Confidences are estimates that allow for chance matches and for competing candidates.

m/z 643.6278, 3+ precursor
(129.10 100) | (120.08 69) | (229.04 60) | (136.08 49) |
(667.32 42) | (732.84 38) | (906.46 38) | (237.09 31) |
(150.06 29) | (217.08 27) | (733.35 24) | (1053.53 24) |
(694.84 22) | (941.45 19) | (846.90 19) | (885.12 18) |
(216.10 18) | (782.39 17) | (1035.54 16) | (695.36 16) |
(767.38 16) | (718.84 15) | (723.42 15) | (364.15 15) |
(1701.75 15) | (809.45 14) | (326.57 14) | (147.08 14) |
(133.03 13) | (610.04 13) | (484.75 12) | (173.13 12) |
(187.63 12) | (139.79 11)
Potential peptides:
- KLAEQAERYDEMVESM, probability 90%
PTMs: none
Precursor mass error: -2.1 ppm
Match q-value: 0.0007
From protein: 14-3-3 protein epsilon (YWHAE, P62258)
Explained peaks: 136.08: immonium Y, 667.32: b11²⁺, 732.84: b12²⁺, 237.09: y2, 150.06: y1, 846.90: b14²⁺

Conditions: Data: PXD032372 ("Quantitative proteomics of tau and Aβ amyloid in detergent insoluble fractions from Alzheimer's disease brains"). Biological source: Homo sapiens. Recorded for this sample: material: frontal cortex; clinical group: Alzheimer's disease. Proteolysis was carried out with Lys-N. Spectra were acquired by HCD fragmentation; the instrument was Orbitrap Eclipse.